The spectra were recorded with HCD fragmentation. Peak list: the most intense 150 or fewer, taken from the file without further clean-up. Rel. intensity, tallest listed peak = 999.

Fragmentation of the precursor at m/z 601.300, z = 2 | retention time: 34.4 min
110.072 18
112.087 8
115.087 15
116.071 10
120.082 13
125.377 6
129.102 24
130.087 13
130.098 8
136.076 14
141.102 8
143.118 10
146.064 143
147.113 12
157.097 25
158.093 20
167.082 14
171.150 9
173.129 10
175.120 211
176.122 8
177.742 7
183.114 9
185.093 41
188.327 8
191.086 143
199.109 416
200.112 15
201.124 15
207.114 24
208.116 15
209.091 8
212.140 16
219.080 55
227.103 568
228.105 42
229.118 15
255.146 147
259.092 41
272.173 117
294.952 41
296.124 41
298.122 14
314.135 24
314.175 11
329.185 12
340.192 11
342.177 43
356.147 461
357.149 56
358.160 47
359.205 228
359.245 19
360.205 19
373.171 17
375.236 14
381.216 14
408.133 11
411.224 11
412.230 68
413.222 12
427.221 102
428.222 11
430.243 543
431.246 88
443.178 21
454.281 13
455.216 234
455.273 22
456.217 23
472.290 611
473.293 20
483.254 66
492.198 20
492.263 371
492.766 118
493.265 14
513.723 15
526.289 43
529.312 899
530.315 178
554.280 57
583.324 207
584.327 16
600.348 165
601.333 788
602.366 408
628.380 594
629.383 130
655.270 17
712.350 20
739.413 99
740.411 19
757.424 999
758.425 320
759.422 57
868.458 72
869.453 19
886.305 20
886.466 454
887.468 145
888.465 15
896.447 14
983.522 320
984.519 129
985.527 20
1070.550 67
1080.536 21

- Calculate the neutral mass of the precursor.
  Result 1200.585 Da; calc: (m/z − 1.00728) × 2.

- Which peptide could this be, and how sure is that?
  MSPEEVVASPR (0.99)

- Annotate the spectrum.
  112.087 → imm(R-NH3)
157.097 → internal SP-CO
158.093 → y1-NH3
167.082 → internal SP-H2O
175.120 → y1
176.122 → y1 isotope
185.093 → internal SP
191.086 → a2
199.109 → internal PE-CO
200.112 → internal PE-CO isotope
201.124 → internal EV-CO
209.091 → internal PE-H2O
219.080 → b2
227.103 → internal PE
228.105 → internal PE isotope
229.118 → internal EV
255.146 → y2-NH3
259.092 → internal EE
272.173 → y2
296.124 → internal SPE-H2O
298.122 → b3-H2O
314.135 → internal SPE
342.177 → y3-NH3
356.147 → internal PEE
357.149 → internal PEE isotope
358.160 → internal EEV
359.205 → y3
360.205 → y3 isotope
412.230 → y4-H2O
430.243 → y4
431.246 → y4 isotope
443.178 → internal SPEE
455.216 → internal PEEV
456.217 → internal PEEV isotope
483.254 → y9-H2O 2+
492.263 → y9 2+
492.766 → y9 2+ isotope
493.265 → y9 2+ 2nd isotope
529.312 → y5
530.315 → y5 isotope
554.280 → internal PEEVV
628.380 → y6
629.383 → y6 isotope
739.413 → y7-H2O
740.411 → y7-H2O isotope
757.424 → y7
758.425 → y7 isotope
868.458 → y8-H2O
869.453 → y8-H2O isotope
886.466 → y8
887.468 → y8 isotope
888.465 → y8 2nd isotope
983.522 → y9
984.519 → y9 isotope
985.527 → y9 2nd isotope
1070.550 → y10

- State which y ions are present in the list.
  y1, y2, y3, y4, y5, y6, y7, y8, y9 and y10.

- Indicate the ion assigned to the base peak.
  Peak m/z 757.424 -> y7: the last 7 residues (EVVASPR), charge 1+.

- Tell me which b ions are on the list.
  b2.

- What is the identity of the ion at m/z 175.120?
  What appears at m/z 175.120 is y1, namely the last residue (R), charge 1+.